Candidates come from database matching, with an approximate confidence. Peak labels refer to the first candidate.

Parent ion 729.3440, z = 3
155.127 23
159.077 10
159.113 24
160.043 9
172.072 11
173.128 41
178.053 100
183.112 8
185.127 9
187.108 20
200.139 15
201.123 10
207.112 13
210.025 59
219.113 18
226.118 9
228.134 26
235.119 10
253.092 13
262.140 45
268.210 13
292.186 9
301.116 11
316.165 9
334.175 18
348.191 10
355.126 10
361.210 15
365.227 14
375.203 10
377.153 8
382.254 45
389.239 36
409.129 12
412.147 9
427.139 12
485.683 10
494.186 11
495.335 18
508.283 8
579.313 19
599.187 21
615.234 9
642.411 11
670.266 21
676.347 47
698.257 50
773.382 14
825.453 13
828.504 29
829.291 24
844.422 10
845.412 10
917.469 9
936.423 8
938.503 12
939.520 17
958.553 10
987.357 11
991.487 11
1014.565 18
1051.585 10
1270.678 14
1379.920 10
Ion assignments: y1 at 155.13, y2 at 268.21, y3 at 382.25, y4 at 495.34, y5 at 642.41, y6++ at 365.23, y7 at 828.50, y9 at 1014.57, b3 at 427.14, b5 at 599.19, b6 at 698.26, b7 at 829.29, b9 at 987.36, b9++ at 494.19, b12++ at 615.23, b3-H2O at 409.13, internal NGE at 301.12, internal VSF-H2O at 316.17, internal VSF at 334.18, internal SFI at 348.19, internal FIN at 375.20
Matches: {"C(+57.02)EHDGVMTGANGEVSFINIK(+8.01)": "high, 99%"}
Mods: carbamidomethylation on C1 and a heavy SILAC label on K20
Theoretical neutral mass: 2185.0023 Da
Precursor mass error: +3.6 ppm
Backbone bonds with an ion: 14 of 19
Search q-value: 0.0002
Protein match: Eukaryotic translation initiation factor 3 subunit D (EIF3D, O15371)
Residues: 375-394
Protein's organism: Homo sapiens
Order not fixed by the main ion series: C1-H3, D4-G5, T8-G9, A10-N11

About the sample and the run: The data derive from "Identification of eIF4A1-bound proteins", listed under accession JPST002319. This sample is of Homo sapiens origin. The sample: strain: HEK293; material: cells; extract: streptavidin pulldown; silac mix: light naive cells vs heavy SBP-tagged eIF4A1-expressing cells. Peptides were generated by digestion with trypsin. Acquisition was done on Q Exactive.